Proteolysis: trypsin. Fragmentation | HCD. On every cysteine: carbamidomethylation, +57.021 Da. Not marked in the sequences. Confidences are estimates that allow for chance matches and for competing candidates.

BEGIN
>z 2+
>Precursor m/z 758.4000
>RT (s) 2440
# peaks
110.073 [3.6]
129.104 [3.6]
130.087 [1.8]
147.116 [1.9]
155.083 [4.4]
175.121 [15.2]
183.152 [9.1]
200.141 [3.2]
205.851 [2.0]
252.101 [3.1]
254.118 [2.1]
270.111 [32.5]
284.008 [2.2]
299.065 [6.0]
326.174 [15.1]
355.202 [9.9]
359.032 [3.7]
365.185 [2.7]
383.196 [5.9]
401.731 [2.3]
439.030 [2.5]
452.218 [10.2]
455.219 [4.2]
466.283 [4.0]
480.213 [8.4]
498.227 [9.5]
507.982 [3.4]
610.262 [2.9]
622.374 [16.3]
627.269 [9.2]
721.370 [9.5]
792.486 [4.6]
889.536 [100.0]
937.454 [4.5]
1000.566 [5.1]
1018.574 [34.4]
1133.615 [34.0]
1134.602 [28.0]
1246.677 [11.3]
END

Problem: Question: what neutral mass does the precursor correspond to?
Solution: 1514.785 Da. Working: subtract the proton mass 1.00728 from the m/z, then multiply by 2.

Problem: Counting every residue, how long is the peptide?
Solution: Residues: 14.

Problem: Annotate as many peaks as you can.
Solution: 155.083 -> GP internal | 175.121 -> y1 | 252.101 -> b3-H2O | 270.111 -> b3 | 326.174 -> PLD internal | 355.202 -> a4 | 365.185 -> b4-H2O | 383.196 -> b4 | 455.219 -> PLDE internal | 466.283 -> y3 | 480.213 -> b5-H2O | 498.227 -> b5 | 622.374 -> y5 | 627.269 -> b6 | 792.486 -> y7 | 889.536 -> y8 | 1000.566 -> y9-H2O | 1018.574 -> y9 | 1133.615 -> y10 | 1246.677 -> y11

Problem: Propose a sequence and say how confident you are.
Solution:
1. DGPLDEPGLGVYKR (0.99)